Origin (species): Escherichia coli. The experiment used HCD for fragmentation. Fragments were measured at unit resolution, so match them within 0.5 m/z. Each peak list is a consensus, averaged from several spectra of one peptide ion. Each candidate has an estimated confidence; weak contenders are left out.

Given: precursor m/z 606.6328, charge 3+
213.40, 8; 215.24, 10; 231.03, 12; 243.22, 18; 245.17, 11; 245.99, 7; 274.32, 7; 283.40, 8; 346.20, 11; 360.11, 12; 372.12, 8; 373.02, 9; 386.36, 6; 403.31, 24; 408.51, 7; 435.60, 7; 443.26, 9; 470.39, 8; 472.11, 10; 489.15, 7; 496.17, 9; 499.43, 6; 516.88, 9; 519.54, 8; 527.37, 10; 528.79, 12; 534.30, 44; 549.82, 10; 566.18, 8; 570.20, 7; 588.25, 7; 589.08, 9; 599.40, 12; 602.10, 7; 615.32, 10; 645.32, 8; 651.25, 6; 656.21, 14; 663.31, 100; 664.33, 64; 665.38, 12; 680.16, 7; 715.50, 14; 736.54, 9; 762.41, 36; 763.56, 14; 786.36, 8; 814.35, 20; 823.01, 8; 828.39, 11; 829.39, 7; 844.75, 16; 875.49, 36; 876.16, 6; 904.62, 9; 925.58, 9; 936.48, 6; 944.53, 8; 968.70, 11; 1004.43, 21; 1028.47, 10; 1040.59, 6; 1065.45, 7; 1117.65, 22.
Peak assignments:
m/z 274.32: y2
m/z 403.31: y3
m/z 534.30: y4
m/z 663.31: y5
m/z 762.41: y6
m/z 875.49: y7
m/z 1004.43: y8
m/z 1117.65: y9
m/z 215.24: b2
m/z 588.25: b5
m/z 814.35: b7
m/z 472.11: b8^2
m/z 528.79: b9^2
m/z 645.32: y5-18
m/z 570.20: b5-18
m/z 763.56: y6 iso1
Best hit: VDDEELLELVEMEVR (secure)
Modifications: none
Monoisotopic mass: 1816.8764 Da
Cleavages seen: 10 of 14
Residues the ladder does not order: V1-D2, D3-E5, V14-R15